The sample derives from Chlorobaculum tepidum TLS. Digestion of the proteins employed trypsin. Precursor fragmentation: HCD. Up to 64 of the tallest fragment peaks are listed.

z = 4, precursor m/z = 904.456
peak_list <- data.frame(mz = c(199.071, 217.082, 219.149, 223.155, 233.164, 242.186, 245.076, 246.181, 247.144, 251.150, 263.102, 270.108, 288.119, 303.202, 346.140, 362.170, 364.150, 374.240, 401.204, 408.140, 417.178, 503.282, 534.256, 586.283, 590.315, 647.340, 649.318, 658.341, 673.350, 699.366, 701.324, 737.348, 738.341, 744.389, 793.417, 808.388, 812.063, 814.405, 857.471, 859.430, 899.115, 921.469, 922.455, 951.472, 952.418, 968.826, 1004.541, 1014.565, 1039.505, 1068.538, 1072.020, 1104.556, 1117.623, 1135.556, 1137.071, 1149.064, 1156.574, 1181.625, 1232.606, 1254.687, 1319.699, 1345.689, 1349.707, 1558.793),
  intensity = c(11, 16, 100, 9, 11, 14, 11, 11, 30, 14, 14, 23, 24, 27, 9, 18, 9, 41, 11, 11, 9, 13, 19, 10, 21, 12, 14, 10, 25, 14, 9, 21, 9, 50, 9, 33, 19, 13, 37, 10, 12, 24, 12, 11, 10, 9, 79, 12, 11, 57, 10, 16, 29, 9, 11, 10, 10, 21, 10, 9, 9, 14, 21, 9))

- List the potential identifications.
  VFDTALKEAEQLKDEYISSEHLFIAM(+15.99)SEAGVK [0.99]

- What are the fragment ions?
  246.181 y(2)+ | 303.202 y(3)+ | 374.240 y(4)+ | 503.282 y(5)+ | 590.315 y(6)+ | 737.348 y(7)+ | 808.388 y(8)+ | 921.469 y(9)+ | 1068.538 y(10)+ | 1181.625 y(11)+ | 1135.556 y(20)++ | 247.144 b(2)+ | 362.170 b(3)+ | 534.256 b(5)+ | 647.340 b(6)+ | 1104.556 b(10)+ | 1232.606 b(11)+ | 1345.689 b(12)+ | 673.350 b(12)++ | 859.430 b(15)++ | 1149.064 b(20)++ | 812.063 b(21)+++ | 744.389 y(8)-CH4SO+ | 857.471 y(9)-CH4SO+ | 1004.541 y(10)-CH4SO+ | 1117.623 y(11)-CH4SO+ | 1254.687 y(12)-CH4SO+ | 219.149 a(2)+ | 199.071 internal-DT-H2O | 217.082 internal-DT | 223.155 internal-HL-CO | 242.186 internal-LK | 245.076 internal-DE | 251.150 internal-HL | 263.102 internal-FD | 270.108 internal-DTA-H2O | 288.119 internal-DTA | 346.140 internal-FDT-H2O | 364.150 internal-FDT | 401.204 internal-DTAL | 408.140 internal-DEY

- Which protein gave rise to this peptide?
  Probable chaperone protein ClpB 2 (clpB2, Q8KA87), residues 93 to 124.

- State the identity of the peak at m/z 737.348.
  The peak at m/z 737.348 is assigned to y(7)+, which represents the last 7 residues (MSEAGVK), charge 1+.

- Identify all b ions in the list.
  b2, b3, b5, b6, b10, b11, b12, b15, b20 and b21.